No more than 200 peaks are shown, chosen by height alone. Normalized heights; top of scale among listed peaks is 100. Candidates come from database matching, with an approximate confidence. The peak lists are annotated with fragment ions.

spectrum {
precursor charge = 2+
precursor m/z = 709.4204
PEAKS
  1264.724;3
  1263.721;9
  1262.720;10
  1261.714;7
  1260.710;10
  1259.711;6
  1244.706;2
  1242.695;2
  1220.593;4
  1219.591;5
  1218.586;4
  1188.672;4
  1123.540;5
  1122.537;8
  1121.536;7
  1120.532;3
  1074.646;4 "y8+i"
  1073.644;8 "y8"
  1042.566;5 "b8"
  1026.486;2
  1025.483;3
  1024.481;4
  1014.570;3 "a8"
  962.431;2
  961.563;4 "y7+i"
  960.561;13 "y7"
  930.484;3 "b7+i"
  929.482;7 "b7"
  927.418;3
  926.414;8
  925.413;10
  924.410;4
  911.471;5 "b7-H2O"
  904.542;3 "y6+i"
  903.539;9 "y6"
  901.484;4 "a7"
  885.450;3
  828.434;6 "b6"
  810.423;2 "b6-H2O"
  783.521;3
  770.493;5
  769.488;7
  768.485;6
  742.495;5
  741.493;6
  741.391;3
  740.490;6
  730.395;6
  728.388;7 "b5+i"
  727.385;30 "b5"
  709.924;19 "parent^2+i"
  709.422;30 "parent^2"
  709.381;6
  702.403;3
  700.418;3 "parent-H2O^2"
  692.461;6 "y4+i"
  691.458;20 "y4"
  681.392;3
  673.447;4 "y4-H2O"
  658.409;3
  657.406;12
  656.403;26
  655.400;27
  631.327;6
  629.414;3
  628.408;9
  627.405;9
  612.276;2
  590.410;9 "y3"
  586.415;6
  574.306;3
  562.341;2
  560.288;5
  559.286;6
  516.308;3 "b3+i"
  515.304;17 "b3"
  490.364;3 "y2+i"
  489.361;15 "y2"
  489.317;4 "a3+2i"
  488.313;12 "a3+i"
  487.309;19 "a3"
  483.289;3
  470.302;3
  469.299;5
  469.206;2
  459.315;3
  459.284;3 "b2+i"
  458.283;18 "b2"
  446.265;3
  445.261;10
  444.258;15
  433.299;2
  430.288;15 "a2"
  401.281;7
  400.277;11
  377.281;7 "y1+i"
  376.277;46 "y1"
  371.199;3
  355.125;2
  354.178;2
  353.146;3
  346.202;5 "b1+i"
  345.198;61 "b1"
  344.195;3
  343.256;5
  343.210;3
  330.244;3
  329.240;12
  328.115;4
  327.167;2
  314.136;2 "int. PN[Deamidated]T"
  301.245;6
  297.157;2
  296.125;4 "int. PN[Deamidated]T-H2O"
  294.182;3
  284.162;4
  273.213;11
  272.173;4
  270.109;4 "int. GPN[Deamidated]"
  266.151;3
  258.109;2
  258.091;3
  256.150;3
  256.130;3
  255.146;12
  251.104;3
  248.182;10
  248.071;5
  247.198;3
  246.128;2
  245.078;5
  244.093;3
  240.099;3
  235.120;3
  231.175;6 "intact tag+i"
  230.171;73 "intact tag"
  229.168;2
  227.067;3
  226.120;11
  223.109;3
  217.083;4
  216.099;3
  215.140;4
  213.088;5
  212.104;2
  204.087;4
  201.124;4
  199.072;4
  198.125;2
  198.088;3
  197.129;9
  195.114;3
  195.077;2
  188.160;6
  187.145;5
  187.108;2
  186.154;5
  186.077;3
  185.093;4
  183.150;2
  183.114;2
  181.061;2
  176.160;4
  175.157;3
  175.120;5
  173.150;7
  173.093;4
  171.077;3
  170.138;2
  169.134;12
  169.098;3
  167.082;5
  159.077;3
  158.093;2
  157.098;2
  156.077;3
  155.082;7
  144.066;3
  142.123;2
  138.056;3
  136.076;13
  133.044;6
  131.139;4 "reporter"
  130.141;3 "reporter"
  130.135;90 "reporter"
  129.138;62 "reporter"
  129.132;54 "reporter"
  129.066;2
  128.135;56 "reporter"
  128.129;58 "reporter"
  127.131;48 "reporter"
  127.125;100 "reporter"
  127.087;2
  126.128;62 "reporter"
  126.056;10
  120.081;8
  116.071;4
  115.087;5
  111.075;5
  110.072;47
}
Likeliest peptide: [TMT6plex]-DLGPN[Deamidated]TTIK[TMT6plex] (99%)
Modifications: a TMT 6/10/11-plex tag on the N-terminus, deamidation on N5 and a TMT 6/10/11-plex tag on K9
Monoisotopic mass: 1416.8230 Da
Share of listed intensity explained: 58%
Species: Mus musculus
Neutral mass: 1416.826 Da
Order taken from the database: P4-N5

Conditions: The biological source of the sample is Mus musculus. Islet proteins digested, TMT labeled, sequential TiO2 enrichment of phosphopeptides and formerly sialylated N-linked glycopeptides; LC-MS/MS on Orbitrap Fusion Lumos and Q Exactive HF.